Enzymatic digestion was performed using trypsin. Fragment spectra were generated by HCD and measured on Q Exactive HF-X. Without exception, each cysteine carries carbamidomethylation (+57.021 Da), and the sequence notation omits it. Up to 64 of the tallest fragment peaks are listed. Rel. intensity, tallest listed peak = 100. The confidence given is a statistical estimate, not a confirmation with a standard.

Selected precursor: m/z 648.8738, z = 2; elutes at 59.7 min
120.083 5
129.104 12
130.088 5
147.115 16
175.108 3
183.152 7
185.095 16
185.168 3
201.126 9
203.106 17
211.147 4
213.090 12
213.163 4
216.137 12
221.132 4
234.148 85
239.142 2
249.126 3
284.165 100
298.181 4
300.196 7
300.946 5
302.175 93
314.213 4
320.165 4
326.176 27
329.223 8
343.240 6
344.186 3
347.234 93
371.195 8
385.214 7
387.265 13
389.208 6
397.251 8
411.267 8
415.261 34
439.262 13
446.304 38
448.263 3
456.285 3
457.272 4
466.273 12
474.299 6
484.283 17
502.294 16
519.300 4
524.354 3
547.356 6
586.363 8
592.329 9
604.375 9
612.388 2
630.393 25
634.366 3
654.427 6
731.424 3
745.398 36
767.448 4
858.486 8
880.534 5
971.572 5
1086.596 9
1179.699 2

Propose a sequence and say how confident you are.
  LPDLLPEWSVK (confidence 90%)
  LPDLLPEWVSK (confidence 5%)
Two adjacent residues could be the other way round.

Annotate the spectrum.
y1-H2O	129.104
y1-NH3	130.088
y1	147.115
a2	183.152
b2	211.147
a3	298.181
b3	326.176
a4	411.267
b4	439.262
y4	519.300
y10²⁺	592.329
y6	745.398
y7	858.486
y8	971.572
y9	1086.596

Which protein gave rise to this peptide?
Tagatose 1,6-diphosphate aldolase (lacD, A0A1D2LMW7, Brochothrix thermosphacta), residues 100 to 110; it is shared, with other genes numbering 1.

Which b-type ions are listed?
b2, b3 and b4.